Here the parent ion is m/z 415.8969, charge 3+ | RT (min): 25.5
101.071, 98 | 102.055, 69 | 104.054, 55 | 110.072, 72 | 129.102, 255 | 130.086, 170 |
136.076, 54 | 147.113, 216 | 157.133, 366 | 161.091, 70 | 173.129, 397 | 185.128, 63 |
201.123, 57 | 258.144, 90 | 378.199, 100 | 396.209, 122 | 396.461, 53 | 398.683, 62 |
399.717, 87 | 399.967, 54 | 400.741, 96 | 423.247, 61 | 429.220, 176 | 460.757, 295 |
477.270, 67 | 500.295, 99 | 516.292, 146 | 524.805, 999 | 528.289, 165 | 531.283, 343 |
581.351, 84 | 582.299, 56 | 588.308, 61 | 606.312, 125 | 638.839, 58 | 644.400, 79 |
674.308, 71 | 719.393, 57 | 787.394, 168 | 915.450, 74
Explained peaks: [(101.07, "immonium Q"), (102.06, "immonium E"), (129.10, "y1-H2O"), (130.09, "y1-NH3"), (147.11, "y1"), (157.13, "a2"), (185.13, "b2"), (258.14, "y2-NH3"), (423.25, "y7++"), (531.28, "y9++"), (787.39, "b7")]
Leading candidate: ALSEERTAIQK
ID confidence: 90%
Formula: C52H92N16O19; Cleavages seen: 4 of 10; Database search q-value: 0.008; Protein: General vesicular transport factor p115 (Uso1, Q9Z1Z0); Position in protein: 866-876; Protein's organism: Mus musculus; Precursor neutral mass: 1244.669 Da; Order not fixed by the main ion series: A1-L2, S3-E4, E5-T7, A8-Q10

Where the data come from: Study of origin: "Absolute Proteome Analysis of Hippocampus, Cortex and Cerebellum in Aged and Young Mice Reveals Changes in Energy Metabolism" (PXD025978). The sample comes from Mus musculus. Sample details: strain: C57BL/10J; extract: SDS lysate, MED FASP LysC and trypsin digest. Proteolysis: trypsin. Instrument used: Q Exactive HF. Fragmentation used: HCD.